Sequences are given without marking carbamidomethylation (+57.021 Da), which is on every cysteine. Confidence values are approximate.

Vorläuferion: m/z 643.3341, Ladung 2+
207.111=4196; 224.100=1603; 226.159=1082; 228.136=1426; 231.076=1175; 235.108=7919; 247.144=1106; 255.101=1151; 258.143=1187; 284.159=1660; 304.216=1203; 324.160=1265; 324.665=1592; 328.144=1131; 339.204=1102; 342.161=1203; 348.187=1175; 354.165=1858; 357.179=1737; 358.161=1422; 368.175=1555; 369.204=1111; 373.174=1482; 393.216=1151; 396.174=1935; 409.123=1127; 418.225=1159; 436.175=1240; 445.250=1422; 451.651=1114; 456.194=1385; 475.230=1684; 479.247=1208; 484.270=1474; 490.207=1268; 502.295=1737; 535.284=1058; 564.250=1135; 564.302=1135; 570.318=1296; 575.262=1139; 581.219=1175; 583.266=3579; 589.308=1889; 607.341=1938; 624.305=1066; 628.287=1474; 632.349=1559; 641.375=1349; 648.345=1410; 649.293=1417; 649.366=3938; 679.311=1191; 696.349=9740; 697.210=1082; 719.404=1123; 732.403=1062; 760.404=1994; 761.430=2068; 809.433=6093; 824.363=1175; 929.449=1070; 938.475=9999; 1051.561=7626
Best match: SFLEILNMYR
Certainty: firm, 99%
Mods: none
Theoretical neutral mass: 1284.6536 Da
Precursor error: +0.0 ppm
Bonds covered: 5 of 9
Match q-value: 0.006
Neutral mass: 1284.654 Da
Order not fixed by the main ion series: S1-F2, N7-R10
Labelled peaks:
583.266	y4
696.349	y5
809.433	y6
938.475	y7
1051.561	y8
235.108	b2
207.111	a2

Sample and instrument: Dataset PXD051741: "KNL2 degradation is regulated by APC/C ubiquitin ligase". Species sampled: Arabidopsis thaliana. GS-tagged KNL2 was affinity-purified on IgG magnetic beads from PSB-D cell extracts, separated by SDS-PAGE, and the gel lanes were sliced and digested in-gel with trypsin. Peptides were run on a C18 nanoLC coupled to a maXis plus UHR-QTOF with DDA and CID. Recorded for this sample: extract: IgG bead affinity purification, in-gel tryptic digest. Digest: trypsin. Instrument | maXis.